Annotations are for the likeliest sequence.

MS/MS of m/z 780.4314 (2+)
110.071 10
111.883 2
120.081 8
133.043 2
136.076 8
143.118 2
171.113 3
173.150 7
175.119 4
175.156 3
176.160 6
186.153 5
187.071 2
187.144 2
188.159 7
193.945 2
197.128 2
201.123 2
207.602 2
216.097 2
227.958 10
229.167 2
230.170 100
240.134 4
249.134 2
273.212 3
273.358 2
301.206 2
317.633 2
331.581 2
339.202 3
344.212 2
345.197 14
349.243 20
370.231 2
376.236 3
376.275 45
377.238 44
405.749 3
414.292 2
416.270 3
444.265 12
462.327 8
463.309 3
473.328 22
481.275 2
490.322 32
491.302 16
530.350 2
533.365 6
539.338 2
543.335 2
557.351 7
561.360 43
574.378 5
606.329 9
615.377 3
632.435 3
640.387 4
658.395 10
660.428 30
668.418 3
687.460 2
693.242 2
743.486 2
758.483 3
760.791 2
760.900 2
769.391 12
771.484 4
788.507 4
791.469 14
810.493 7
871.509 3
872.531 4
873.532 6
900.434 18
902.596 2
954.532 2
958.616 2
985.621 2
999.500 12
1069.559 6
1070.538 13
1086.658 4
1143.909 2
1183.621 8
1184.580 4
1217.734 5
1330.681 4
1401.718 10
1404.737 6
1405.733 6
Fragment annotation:
y(1)+ +K(tmt)	376.275
y(2)+ +D	491.302
y(3)+ +D	606.329
y(4)+ +Y	769.391
y(5)+ +M	900.434
y(6)+ +V	999.500
y(7)+ +A	1070.538
y(8)+ +I	1183.621
b(1)+ +(tmt)-F	377.238
b(2)+ +I	490.322
b(3)+ +A	561.360
b(4)+ +V	660.428
b(5)+ +M	791.469
b(6)+ +Y	954.532
b(7)+ +D	1069.559
b(8)+ +D	1184.580
a(1)+	349.243
a(2)+	462.327
a(3)+	533.365
a(4)+	632.435
int AV-CO	143.118
int AV	171.113
F immonium	120.081
Y immonium	136.076
intact tag	230.170
Call: (tmt)-FIAVMYDDK(tmt)
Est. probability: 99%
Modifications: a TMT 6/10/11-plex tag on the N-terminus and a TMT 6/10/11-plex tag on K9; Elemental formula: C67[13C]8H116N12[15N]2O19S; Calculated mass: 1558.8471 Da; Share of listed intensity explained: 62%; Bonds covered: 8 of 8; Species: Drosophila melanogaster; Neutral mass: 1558.848 Da

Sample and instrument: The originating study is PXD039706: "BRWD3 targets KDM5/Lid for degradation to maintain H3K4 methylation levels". This one is from Drosophila melanogaster. Enzymatic digestion was performed using trypsin. MS2 spectra: HCD, acquired on Orbitrap Fusion.